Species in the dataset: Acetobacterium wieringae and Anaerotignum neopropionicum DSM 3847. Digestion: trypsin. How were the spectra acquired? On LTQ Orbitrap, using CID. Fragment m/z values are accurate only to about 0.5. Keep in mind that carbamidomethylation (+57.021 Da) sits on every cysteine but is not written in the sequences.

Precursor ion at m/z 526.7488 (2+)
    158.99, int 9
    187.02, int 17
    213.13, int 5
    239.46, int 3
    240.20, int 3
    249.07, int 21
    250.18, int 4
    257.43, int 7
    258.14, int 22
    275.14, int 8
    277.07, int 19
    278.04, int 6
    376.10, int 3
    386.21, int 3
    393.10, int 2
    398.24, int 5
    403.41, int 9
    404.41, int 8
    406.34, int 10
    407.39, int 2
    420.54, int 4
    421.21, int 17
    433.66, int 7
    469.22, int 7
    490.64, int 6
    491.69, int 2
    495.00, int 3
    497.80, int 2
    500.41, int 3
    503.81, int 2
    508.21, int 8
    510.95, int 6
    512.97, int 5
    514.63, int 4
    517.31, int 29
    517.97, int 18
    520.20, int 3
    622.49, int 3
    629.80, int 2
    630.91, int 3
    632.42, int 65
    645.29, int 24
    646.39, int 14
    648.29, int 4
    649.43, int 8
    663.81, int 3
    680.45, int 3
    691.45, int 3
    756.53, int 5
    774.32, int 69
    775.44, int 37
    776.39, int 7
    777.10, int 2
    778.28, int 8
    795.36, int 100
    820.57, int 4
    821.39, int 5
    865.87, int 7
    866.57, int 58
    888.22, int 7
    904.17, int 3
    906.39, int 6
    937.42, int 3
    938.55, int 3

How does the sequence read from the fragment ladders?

The neutral mass is 1051.483 Da for the 2+ precursor at m/z 526.7488.

y series from the C-terminal end, starting value H2O + H+ (19.018):
y? 275.14: +256.12 = perhaps K/Q + K/Q
y? 517.31: +242.17 = perhaps E + L/I, or K/Q + N (order unknown)
y? 632.42: +115.11 = D
y? 795.36: +162.94 = Y
y? 866.57: +71.21 = A
y? 937.42: +70.85 = A
End of the y ladder to MH+: 115.07 = D

b ions in order from the N-terminus, measured from a proton (1.007):
b? 187.02: +186.01 = perhaps W, or A + D, or E + G, or S + V (order unknown)
b? 258.14: +71.12 = A
b? 421.21: +163.07 = Y
b? 649.43: +228.22 = perhaps D + L/I, or E + V, or M + P, or N + N (order unknown)
b? 906.39: +256.96 = perhaps A + W, or C(+57.02) + P, or E + K/Q, or R + T (order unknown)
Between the last b ion and the whole peptide (MH+ - H2O): 128.09 = K/Q

Between the cleavages of b 649.43 and y 517.31, by the precursor mass: 113.24 = L/I
Between the cleavages of b 649.43 and y 275.14, by the precursor mass: 128.93 = E
Between the cleavages of b 906.39 and y 275.14, by the precursor mass: 128.03 = perhaps K/Q, or A + G (order unknown)

Together the steps give DAAYDLE[gap 128.03](K/Q), with each open stretch written as its mass. Each L may be isoleucine.

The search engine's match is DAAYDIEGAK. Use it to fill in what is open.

Gap 128.03 -> GA (128.059)
Peptide mass: 1051.482 Da (calculated).

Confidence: secure, 99%
Fragment annotation: 158.99 a2, 187.02 b2, 240.20 b3-H2O, 258.14 b3, 275.14 y3, 386.21 y4-H2O, 403.41 b4-H2O, 421.21 b4, 517.31 y5, 517.97 parent-H2O(2+), 632.42 y6, 649.43 b6, 795.36 y7, 866.57 y8, 906.39 b9, 937.42 y9